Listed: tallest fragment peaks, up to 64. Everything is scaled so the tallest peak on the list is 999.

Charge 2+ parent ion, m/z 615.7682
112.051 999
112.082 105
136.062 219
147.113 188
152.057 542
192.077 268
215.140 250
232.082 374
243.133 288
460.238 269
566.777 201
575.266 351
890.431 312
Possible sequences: {"LES(ph)FVDSPEK": 0.90}
Modifications: phosphorylation on S3
Elemental formula: C51H80N11O22P
Matched intensity: 43%
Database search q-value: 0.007
Organism: Exaiptasia diaphana
Precursor neutral mass: 1229.522 Da
Fragment matches:
y1: 147.113
a2: 215.140
b2: 243.133
y4: 460.238
p-H3PO4²⁺: 566.777
y5: 575.266
y8-H3PO4: 890.431

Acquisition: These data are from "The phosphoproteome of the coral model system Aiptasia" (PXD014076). The sample was prepared from Exaiptasia diaphana. Recorded for this sample: material: whole anemones; extract: TiO2 phosphopeptide enrichment after high pH fractionation. Cleaved with trypsin. Where isotope peaks gave a fragment's charge, it was converted to its singly charged m/z.